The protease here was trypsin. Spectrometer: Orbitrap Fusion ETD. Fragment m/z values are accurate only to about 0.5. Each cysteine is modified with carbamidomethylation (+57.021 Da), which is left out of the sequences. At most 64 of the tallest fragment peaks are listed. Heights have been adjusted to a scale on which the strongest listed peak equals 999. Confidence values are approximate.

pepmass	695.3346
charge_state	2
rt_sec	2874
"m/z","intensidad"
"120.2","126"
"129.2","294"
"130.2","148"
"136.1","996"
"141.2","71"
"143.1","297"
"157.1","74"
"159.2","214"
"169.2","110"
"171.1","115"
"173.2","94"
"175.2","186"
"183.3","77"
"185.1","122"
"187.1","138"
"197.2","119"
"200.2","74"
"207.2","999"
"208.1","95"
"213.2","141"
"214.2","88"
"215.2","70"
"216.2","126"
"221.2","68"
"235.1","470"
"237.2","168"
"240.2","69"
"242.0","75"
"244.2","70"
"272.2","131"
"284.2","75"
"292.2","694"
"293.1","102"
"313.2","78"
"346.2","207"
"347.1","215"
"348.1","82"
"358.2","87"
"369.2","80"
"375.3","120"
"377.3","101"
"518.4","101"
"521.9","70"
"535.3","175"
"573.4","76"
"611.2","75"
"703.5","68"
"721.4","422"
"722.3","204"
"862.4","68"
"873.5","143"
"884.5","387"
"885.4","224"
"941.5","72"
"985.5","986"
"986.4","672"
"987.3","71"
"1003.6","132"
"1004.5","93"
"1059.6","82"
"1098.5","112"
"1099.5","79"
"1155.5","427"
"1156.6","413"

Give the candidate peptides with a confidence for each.
AYGITYWCLSR
Chance of being right: 99%

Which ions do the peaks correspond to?
207.2 = a2+, 136.1 = imm(Y), 985.5 = y7+, 292.2 = b3+, 986.4 = y7+ isotope, 235.1 = b2+, 1155.5 = y9+, 721.4 = y5+, 884.5 = y6+, 885.4 = y6+ isotope, 159.2 = imm(W), 722.3 = y5+ isotope, 175.2 = y1+, 535.3 = y4+, 375.3 = y3+, 1098.5 = y8+, 377.3 = a4+, 358.2 = y3-NH3+, 1099.5 = y8+ isotope, 157.1 = y1-H2O+, 244.2 = y2-H2O+, 703.5 = y5-H2O+